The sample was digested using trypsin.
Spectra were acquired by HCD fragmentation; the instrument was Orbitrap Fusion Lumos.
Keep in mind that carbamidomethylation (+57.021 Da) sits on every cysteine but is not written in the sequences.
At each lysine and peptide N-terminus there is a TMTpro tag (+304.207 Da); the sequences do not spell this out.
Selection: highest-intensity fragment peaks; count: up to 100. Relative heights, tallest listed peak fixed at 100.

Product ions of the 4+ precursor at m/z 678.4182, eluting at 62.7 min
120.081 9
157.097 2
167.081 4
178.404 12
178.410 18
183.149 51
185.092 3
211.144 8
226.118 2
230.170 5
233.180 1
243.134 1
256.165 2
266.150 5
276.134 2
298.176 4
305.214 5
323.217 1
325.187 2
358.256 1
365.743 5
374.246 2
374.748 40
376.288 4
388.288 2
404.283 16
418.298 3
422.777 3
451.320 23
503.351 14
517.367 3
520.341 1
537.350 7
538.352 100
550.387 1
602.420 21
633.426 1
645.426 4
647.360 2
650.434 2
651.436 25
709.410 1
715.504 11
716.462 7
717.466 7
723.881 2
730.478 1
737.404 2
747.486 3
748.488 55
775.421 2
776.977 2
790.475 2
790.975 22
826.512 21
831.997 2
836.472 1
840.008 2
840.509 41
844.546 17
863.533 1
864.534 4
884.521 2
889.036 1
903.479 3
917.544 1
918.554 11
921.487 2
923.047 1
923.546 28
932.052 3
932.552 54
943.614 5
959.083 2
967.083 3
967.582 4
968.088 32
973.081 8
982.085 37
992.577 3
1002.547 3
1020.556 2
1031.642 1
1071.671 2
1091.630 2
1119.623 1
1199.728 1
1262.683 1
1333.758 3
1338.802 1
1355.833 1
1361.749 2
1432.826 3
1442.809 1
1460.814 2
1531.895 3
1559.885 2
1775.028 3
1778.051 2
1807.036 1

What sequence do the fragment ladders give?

The precursor m/z of 678.4182 at charge 4+ translates to a neutral mass of 2709.644 Da.

y ladder (C-terminus first), start = water + proton (19.018):
y1 451.320: +432.302 = K(+304.21)
y2 538.352: +87.032 = S
y3 651.436: +113.084 = L/I
y4 748.488: +97.052 = P
y(n) 1031.642: +283.154 = a gap (residues unknown)
Going from the last y ion to the whole peptide (MH+): 1679.01 = a gap (residues unknown)

b series (read from the N-terminus; start 1.007, a proton):
b1 404.283: +403.276 = V with the terminal +304.21
b2 503.351: +99.068 = V
b3 602.420: +99.069 = V
b4 715.504: +113.084 = L/I
b5 844.546: +129.042 = E
b6 943.614: +99.068 = V
b7 1071.671: +128.057 = Q
b8 1199.728: +128.057 = Q
b9 1355.833: +156.105 = R

Between the cleavages of b 1355.833 and y 1031.642, by the precursor mass: 324.18 = a gap (residues unknown)

That gives VVVLEVQQR[gap 324.18][gap 283.154]PLSK; these steps do not settle the rest. L stands for leucine or isoleucine, which have the same mass.

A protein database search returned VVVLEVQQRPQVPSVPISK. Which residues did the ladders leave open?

Gap 324.18 -> PQV (324.180)
Gap 283.154 -> PSV (283.153)
Calculated mass 2709.640 Da; observed 2709.644 Da.

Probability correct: 0.99
Annotation: internal PS-CO 157.097; internal PS-H2O 167.081; internal PI-CO 183.149; internal PS 185.092; internal PI 211.144; internal PQ 226.118; internal LE 243.134; internal PIS 298.176; intact tag 305.214; internal PQV 325.187; y4-H2O++ 365.743; y4++ 374.748; a1+ 376.288; b1+ 404.283; y1+ 451.320; b2+ 503.351; y2-H2O+ 520.341; y2+ 538.352; b3+ 602.420; y3-H2O+ 633.426; y3+ 651.436; b4+ 715.504; y4-H2O+ 730.478; y4+ 748.488; b11++ 790.975; b12-NH3++ 831.997; b12++ 840.509; b5+ 844.546; y13++ 884.521; b13++ 889.036; b14-H2O++ 923.546; b14++ 932.552; b6+ 943.614; b15-H2O++ 973.081; b15++ 982.085; y7+ 1031.642; b7+ 1071.671; b8+ 1199.728; b9-NH3+ 1338.802; b9+ 1355.833